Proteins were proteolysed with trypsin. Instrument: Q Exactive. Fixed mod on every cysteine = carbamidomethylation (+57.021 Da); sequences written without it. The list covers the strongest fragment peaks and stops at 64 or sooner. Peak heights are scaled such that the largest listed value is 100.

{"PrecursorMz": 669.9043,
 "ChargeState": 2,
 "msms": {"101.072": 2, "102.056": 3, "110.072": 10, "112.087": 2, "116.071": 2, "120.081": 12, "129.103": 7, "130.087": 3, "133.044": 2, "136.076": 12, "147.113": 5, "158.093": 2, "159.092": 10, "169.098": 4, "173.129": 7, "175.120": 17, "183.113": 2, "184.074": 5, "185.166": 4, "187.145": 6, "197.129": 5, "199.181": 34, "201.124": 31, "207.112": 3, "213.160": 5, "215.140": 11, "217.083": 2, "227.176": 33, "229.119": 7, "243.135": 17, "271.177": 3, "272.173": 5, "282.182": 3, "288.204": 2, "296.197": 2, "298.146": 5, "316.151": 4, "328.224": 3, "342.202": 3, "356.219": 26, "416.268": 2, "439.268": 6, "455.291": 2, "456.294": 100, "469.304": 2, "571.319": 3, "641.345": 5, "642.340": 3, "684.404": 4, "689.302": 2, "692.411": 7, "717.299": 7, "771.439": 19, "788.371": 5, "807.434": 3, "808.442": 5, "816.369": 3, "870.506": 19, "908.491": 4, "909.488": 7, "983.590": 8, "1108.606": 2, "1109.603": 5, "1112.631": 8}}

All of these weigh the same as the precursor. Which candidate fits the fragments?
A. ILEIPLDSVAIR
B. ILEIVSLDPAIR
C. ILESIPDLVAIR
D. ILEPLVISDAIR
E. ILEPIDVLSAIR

B, i.e. ILEIVSLDPAIR. Ion types: b and y; matched: 8 for A, 12 for B, 6 for C, 6 for D and 6 for E.

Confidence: confident, 99%
Identified fragments: 102.056 (E immonium), 112.087 (R-NH3 immonium), 158.093 (y1-NH3), 169.098 (int. PA), 173.129 (int. SL-CO), 175.120 (y1), 183.113 (int. SL-H2O), 185.166 (int. IV-CO), 199.181 (a2), 201.124 (int. SL), 213.160 (int. IV), 215.140 (int. LE-CO), 227.176 (b2), 229.119 (int. LD), 243.135 (int. LE), 271.177 (y2-NH3), 282.182 (int. PAI), 288.204 (y2), 316.151 (int. SLD), 328.224 (a3), 342.202 (int. EIV), 356.219 (b3), 439.268 (y4-NH3), 455.291 (int. LEIV), 456.294 (y4), 469.304 (b4), 571.319 (y5), 684.404 (y6), 771.439 (y7), 870.506 (y8), 983.590 (y9), 1112.631 (y10)